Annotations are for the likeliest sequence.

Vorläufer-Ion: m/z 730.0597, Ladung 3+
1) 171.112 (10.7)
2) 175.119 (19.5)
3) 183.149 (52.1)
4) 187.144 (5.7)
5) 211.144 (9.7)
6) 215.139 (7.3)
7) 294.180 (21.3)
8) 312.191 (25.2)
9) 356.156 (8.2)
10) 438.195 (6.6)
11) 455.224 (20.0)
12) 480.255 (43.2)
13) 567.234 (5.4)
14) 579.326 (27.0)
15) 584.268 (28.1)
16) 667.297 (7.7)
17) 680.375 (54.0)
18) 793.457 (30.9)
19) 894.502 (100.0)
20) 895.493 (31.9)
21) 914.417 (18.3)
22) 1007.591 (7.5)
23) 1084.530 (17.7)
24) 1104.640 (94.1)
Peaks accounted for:
175.119 → y1
480.255 → y4
579.326 → y5
680.375 → y6
793.457 → y7
894.502 → y8
1007.591 → y9
1104.640 → y10
171.112 → b2
1084.530 → b11
183.149 → internal PI-CO
187.144 → internal IT-CO
211.144 → internal PI
215.139 → internal IT
294.180 → internal PIT-H2O
312.191 → internal PIT
356.156 → internal PSGN
455.224 → internal PSGNV
584.268 → internal PSGNVE
Proposed sequence: VAPSGNVETTQPITLTVYAAR
Chance of being right: 0.90
Also possible: none
Modifications: none
Elemental formula: C96H158N26O32
Theoretical neutral mass: 2187.1535 Da
Bond coverage: 9 of 20
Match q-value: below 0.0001

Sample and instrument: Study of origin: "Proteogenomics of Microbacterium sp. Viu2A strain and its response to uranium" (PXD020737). Sample origin: Microbacterium sp. Experimental condition: strain: Viu2A. Proteins were digested with trypsin. MS/MS acquired on Q Exactive HF.